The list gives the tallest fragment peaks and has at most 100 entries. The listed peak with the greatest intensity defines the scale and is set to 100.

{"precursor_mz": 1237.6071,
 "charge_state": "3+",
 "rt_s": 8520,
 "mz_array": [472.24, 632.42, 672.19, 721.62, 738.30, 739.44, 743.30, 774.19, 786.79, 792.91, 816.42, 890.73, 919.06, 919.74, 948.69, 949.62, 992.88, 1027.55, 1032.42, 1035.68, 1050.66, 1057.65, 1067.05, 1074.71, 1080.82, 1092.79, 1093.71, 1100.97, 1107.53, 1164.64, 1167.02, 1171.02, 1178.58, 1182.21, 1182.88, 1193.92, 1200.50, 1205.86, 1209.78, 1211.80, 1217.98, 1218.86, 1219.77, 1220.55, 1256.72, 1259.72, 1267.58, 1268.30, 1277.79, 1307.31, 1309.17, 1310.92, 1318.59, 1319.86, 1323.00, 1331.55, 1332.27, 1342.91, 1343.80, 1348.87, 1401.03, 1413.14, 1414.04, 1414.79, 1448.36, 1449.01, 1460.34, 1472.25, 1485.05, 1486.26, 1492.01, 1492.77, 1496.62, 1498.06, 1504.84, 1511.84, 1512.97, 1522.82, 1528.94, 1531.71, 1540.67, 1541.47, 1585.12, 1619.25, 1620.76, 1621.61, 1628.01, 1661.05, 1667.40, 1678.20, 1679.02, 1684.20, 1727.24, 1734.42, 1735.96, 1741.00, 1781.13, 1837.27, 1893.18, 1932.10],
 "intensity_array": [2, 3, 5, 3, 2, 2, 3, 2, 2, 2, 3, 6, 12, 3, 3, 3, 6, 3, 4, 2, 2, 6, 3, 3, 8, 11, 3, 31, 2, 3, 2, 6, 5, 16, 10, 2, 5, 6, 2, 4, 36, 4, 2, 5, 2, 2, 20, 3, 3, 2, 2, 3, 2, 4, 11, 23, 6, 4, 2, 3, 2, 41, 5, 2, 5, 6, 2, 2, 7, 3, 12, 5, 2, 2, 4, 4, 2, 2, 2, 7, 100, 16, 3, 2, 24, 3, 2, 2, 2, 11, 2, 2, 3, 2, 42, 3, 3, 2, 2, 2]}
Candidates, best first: {"LQDDC[Carbamidomethyl]PSAYQVAYSEFGPVVAAHLGSGGLGLGYVGR": "99%"}
Modified residues: carbamidomethylation on C5; Chemical formula: C165H248N44O52S; Precursor error: +4.3 ppm; Matched intensity: 61%; Cleavages seen: 21 of 35; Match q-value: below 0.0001; Protein's organism: Staphylococcus aureus
Fragment annotation: {"b4+": 472.24, "b5+": 632.42, "y7+": 721.62, "b7+": 816.42, "y19++": 890.73, "y20++": 919.06, "y10+": 948.69, "y21++": 992.88, "y11+": 1035.68, "b9+": 1050.66, "y12+": 1092.79, "y12+ isotope": 1093.71, "y23++": 1100.97, "b10+": 1178.58, "y24++": 1182.21, "y13+": 1205.86, "y25++": 1217.98, "b11-H2O+": 1259.72, "y26++": 1267.58, "b11+": 1277.79, "y27++": 1331.55, "y14+": 1342.91, "y14+ isotope": 1343.80, "b12+": 1348.87, "y28++": 1413.14, "y29++": 1448.36, "y16+": 1485.05, "y30++": 1492.01, "b13+": 1511.84, "b13+ isotope": 1512.97, "y31++": 1540.67, "y32++": 1620.76, "y33++": 1678.20, "y20+": 1837.27}

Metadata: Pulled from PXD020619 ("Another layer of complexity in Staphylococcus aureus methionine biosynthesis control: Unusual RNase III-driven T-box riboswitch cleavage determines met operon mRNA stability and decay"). Species of origin: Staphylococcus aureus subsp. aureus str. Newman. Experimental condition: strain: Newman; material: cells; medium: chemically defined medium without methionine; treatment: methionine addition after methionine deprivation; dose: 10 mM methionine; time: 240 min after methionine addition; method: Orbitrap Elite, label-free. The protease used was trypsin. Which fragmentation method? CID. MS2 resolution: low (0.5 m/z tolerance).